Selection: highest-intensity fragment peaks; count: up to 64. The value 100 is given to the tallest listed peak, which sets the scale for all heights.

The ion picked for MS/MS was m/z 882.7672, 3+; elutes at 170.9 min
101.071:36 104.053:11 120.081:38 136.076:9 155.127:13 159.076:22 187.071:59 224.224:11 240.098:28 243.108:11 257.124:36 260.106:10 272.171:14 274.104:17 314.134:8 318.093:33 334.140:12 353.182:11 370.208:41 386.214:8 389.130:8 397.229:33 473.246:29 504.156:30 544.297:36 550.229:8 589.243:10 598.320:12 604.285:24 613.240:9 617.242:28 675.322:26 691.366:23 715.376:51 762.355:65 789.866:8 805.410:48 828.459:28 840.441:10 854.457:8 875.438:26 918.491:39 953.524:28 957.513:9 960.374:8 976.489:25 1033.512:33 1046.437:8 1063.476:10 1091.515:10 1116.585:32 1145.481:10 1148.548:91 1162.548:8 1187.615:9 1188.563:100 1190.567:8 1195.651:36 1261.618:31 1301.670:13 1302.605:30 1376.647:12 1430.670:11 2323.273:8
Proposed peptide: QQLPTFLQQMQNPDTLSAMSNPR picked at isotope +1 (fairly high, 90%)
PTMs: none; Elemental formula: C112H181N33O37S2; Share of listed intensity explained: 46%; Backbone bonds with an ion: 16 of 22; Protein: Ubiquilin-1 (UBQLN1, Q9UMX0); Location: 436-458; Observed mass: 2645.280 Da (M+1 peak); Order taken from the database: P4-F6, Q8-M10, P22-R23
Annotated peaks: a1 at 101.07, imm M at 104.05, imm F at 120.08, internal SA at 159.08, b2-NH3 at 240.10, internal QN at 243.11, b2 at 257.12, internal QM at 260.11, y2 at 272.17, internal PDT at 314.13, b3-NH3 at 353.18, b3 at 370.21, y3 at 386.21, y4 at 473.25, y5 at 604.29, y6 at 675.32, b6 at 715.38, y7 at 762.36, b7 at 828.46, y8 at 875.44, y9 at 976.49, y10 at 1091.52, y11 at 1188.56, y12 at 1302.61, y13 at 1430.67

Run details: Species of origin: Homo sapiens. Recorded for this sample: material: cells; strain: 143B.TK- and its rho0 derivative (mixed); method: SILAC labelling, Q Exactive; silac mix: rho0 cells versus parental 143B.TK- cells. Enzyme: trypsin. Fragmentation used: HCD.